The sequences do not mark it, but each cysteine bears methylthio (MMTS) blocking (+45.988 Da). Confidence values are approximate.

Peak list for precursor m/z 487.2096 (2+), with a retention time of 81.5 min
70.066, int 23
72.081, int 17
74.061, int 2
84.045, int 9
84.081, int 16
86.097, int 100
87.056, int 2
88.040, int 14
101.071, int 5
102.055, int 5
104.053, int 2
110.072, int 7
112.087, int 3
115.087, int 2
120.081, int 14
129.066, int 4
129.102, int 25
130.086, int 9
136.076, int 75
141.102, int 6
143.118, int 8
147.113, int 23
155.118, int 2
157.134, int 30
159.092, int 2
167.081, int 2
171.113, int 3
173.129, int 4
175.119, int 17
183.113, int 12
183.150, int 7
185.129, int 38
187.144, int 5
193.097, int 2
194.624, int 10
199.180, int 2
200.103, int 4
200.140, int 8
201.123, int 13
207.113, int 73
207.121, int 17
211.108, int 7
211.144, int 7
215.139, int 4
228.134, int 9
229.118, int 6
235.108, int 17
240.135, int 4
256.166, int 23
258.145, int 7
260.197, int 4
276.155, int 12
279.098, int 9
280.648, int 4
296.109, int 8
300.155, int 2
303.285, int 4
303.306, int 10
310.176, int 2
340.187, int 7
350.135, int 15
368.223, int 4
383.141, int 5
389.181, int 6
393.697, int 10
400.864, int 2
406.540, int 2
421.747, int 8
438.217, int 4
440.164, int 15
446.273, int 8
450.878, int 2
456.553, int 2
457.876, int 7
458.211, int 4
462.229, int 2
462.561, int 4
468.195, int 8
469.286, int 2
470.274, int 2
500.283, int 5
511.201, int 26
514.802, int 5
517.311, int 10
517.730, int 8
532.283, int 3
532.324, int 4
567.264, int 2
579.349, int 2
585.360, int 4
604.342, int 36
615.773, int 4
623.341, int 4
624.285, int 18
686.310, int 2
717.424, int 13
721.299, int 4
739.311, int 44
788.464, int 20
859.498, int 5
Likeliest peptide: AYDLAGSCK
Probability correct: 0.99
Error: +0.2 ppm; Backbone bonds with an ion: 7 of 8; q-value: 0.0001; Residues the ladder does not order: A1-Y2
Fragment matches:
  86.097 imm. L/I
  136.076 imm. Y
  207.113 a2
  739.311 y7
  511.201 y5
  129.102 y1-H2O
  147.113 y1
  624.285 y6
  235.108 b2
  84.081 imm. K-NH3
  440.164 y4
  350.135 b3
  88.040 imm. D
  130.086 y1-NH3
  296.109 y2
  383.141 y3
  721.299 y7-H2O
  300.155 DLA internal

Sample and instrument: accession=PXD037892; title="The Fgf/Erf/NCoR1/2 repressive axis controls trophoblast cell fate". The sample under study is from Mus musculus. Experimental condition: strain: TSGFP trophoblast stem cell line; material: trophoblast stem cells; genotype: Tbl1x-3xFlag overexpression; treatment: PD0325901; dose: 3 µM; extract: anti-FLAG co-immunoprecipitation of nuclear extract, on-bead digest; method: Q Exactive HF. Enzyme used for proteolysis: trypsin. Fragmentation used: HCD.